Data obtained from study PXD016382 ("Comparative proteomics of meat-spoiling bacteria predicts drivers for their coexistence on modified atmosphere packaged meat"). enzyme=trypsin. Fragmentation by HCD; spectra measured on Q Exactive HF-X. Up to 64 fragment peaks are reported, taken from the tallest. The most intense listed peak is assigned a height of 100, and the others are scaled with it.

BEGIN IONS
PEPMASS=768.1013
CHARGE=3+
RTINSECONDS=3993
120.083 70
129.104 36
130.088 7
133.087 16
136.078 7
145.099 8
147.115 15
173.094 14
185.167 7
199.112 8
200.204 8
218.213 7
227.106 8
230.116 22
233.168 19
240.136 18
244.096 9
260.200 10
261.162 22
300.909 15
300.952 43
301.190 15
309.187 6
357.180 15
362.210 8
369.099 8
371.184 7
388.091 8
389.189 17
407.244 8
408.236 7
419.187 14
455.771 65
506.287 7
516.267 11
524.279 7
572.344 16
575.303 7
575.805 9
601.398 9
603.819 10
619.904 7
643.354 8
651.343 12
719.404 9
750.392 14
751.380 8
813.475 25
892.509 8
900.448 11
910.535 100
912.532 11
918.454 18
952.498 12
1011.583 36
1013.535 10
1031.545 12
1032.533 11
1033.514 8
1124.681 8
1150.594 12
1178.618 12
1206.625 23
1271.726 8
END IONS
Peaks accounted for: y1 +K (147.115), y2 +L (260.200), y5 +LVE (601.398), y7 +PD (813.475), y7++ (407.244), y8 +P (910.535), y8++ (455.771), y9 +T (1011.583), b3 +EKM (389.189), b8 (918.454), b9++ +I (516.267), y1-H2O (129.104), y1-NH3 (130.088), b2-H2O (240.136), b18-NH3++ (1013.535), int. PE (227.106), int. FI-CO (233.168), int. FI (261.162), int. FLT (362.210), int. FIF (408.236), int. PEGVFI (643.354), int. PPDLVE (651.343), immonium F (120.083)
Peptide: EKMPEGVFIFLTPPDLVELK - 90%
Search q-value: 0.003; Residues whose order the peaks leave open: E1-M3, P4-F8, F10-L11, P14-D15, L16-E18